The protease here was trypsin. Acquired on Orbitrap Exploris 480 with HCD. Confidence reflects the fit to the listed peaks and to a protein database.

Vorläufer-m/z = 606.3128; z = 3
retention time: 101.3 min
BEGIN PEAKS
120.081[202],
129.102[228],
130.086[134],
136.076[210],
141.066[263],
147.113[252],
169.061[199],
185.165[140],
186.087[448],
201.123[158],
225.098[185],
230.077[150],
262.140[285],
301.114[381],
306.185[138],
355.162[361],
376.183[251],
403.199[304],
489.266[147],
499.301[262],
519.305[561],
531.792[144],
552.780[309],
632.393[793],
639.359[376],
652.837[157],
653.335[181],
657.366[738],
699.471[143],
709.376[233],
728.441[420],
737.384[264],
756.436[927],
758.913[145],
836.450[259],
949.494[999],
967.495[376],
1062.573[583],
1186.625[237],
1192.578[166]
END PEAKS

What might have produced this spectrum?
ANDVILSHMVTFLNDK [very high, 99%]

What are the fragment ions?
120.081 (imm(F)); 129.102 (y1-18); 130.086 (y1-17); 147.113 (y1); 169.061 (b2-17); 186.087 (b2); 262.140 (y2); 301.114 (b3); 376.183 (y3); 489.266 (y4); 552.780 (y9^2); 652.837 (y11^2); 653.335 (y11^2 isotope); 709.376 (y12^2); 737.384 (y6); 758.913 (y13^2); 836.450 (y7); 967.495 (y8)

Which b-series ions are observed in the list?
b2 and b3.